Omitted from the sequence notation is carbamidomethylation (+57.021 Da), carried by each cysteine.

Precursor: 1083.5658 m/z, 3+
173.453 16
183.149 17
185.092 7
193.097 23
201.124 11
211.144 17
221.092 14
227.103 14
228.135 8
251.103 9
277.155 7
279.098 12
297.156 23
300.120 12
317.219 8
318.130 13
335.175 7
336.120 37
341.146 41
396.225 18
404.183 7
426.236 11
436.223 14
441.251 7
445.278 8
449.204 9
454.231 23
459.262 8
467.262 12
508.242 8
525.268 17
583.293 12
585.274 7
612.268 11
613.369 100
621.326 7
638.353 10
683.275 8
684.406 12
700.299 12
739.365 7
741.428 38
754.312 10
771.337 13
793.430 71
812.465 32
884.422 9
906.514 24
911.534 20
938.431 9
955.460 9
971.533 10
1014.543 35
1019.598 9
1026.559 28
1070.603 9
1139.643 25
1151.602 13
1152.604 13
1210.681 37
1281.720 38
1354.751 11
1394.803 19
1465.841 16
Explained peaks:
ion	m/z
b8	971.533
b9	1070.603
b12	1354.751
ID: FRIPISQEVLGNPAPIYSQSFDIEDVWK (prob. 60%); alternatively something else (prob. 40%)
Neutral mass: 3247.676 Da
Probably co-isolated: DMPENLALAALDVAGAPAQVAK [z=2] - y3 317.219, y4 445.278, y6 613.369, y7 684.406, b6 700.299, y8 741.428, b7 771.337, y9 812.465, b8 884.422, y10 911.534, b9 955.460, y11 1026.559, y12 1139.643, y13 1210.681, y14 1281.720, y15 1394.803, y16 1465.841

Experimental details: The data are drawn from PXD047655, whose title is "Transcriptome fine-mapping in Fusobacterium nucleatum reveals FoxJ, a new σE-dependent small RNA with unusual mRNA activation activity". Sample from Fusobacterium nucleatum subsp. nucleatum ATCC 23726. The sample: strain: ATCC 23726; material: cells; genome: NZ_CP028109.1. Enzyme: trypsin. These are HCD spectra acquired on Orbitrap Fusion.